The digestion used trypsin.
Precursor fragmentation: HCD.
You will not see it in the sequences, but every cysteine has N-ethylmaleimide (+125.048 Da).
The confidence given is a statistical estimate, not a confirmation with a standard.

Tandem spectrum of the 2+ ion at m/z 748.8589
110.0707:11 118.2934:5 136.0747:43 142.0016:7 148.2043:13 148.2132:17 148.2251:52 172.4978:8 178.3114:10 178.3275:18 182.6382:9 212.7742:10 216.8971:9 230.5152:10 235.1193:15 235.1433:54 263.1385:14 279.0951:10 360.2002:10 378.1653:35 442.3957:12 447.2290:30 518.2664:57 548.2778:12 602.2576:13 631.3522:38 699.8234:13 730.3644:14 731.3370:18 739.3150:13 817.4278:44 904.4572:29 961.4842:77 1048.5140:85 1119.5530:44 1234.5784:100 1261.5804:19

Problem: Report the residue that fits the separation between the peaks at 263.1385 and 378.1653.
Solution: The interval measures 115.0268 and matches aspartate (D), residue mass 115.0269.

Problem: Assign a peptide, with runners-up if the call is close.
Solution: VYDASGSWIASQGR, confident, 99%

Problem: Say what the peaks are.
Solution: {"imm(Y)": 136.0747, "a2": 235.1433, "b2": 263.1385, "internal YD": 279.0951, "y3": 360.2002, "b3": 378.1653, "y4": 447.2290, "y5": 518.2664, "y6": 631.3522, "y7": 817.4278, "y8": 904.4572, "y9": 961.4842, "y10": 1048.5140, "y11": 1119.5530, "y12": 1234.5784}

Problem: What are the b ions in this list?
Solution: b2 and b3.

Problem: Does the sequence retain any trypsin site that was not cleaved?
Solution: No site was missed.

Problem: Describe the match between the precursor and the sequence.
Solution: The m/z calculates to 748.8601, so the error is -1.5 ppm.

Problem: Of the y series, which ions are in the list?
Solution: y3, y4, y5, y6, y7, y8, y9, y10, y11 and y12.